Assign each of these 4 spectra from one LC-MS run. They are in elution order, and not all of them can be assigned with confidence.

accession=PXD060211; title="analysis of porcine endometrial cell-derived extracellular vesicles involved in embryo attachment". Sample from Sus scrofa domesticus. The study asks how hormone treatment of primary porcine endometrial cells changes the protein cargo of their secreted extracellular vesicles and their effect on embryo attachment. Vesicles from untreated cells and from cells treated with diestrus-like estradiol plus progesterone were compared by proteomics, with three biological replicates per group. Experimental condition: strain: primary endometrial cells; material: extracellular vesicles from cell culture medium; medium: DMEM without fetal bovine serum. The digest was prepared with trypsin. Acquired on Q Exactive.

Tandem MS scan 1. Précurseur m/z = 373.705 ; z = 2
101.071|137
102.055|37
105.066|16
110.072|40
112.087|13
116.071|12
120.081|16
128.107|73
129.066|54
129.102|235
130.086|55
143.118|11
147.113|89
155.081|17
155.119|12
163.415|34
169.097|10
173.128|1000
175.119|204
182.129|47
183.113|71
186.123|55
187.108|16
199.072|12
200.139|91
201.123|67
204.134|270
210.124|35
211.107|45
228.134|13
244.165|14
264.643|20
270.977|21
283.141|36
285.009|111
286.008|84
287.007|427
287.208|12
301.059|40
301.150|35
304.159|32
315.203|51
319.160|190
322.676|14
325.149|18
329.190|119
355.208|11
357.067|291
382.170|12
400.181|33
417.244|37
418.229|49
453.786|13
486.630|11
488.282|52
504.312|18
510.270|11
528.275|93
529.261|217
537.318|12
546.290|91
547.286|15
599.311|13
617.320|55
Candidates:
1. SIQVDGK (strong)
Explained intensity: 56%
Backbone bonds with an ion: 5 of 6
Observed mass: 745.395 Da
Identified fragments:
y1	147.113
y2	204.134
y3	319.160
y4	418.229
y5	546.290
b2	201.123
y1-H2O	129.102
y1-NH3	130.086
y2-H2O	186.123
y2-NH3	187.108
y3-H2O	301.150
y5-H2O	528.275
y5-NH3	529.261
y5-H2O²⁺	264.643
b2-H2O	183.113
a2	173.128
int QV-CO	200.139
int QV	228.134
int QVDG	400.181
imm. Q	101.071

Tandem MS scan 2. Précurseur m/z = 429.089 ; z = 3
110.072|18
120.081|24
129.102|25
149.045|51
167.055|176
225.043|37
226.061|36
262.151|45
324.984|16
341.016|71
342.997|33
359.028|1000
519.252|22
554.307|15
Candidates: none found
Observed mass: 1284.245 Da

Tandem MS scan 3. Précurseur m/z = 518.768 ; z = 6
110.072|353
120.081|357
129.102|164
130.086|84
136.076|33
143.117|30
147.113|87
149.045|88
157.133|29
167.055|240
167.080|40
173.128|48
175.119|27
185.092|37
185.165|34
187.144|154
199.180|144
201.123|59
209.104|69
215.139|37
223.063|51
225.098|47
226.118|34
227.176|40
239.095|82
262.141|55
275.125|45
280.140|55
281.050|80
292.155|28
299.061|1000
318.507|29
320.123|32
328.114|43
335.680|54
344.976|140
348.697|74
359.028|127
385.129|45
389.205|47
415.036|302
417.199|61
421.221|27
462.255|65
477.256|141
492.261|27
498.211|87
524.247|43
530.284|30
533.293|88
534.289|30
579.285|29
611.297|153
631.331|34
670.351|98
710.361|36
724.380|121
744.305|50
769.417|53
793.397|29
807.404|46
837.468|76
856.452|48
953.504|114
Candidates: not identified
Observed mass: 3106.564 Da

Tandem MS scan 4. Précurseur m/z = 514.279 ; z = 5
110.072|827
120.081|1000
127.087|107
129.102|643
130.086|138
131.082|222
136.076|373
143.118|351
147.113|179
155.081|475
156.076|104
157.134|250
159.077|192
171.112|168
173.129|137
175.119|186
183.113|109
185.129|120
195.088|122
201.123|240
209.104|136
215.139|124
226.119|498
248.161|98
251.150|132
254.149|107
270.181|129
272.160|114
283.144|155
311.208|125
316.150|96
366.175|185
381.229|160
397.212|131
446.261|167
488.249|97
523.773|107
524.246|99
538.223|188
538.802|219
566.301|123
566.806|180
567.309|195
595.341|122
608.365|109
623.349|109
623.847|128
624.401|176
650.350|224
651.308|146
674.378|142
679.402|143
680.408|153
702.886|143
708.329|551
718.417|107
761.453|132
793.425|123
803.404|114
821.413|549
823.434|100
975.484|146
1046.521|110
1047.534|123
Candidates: no peptide assigned
Observed mass: 2566.359 Da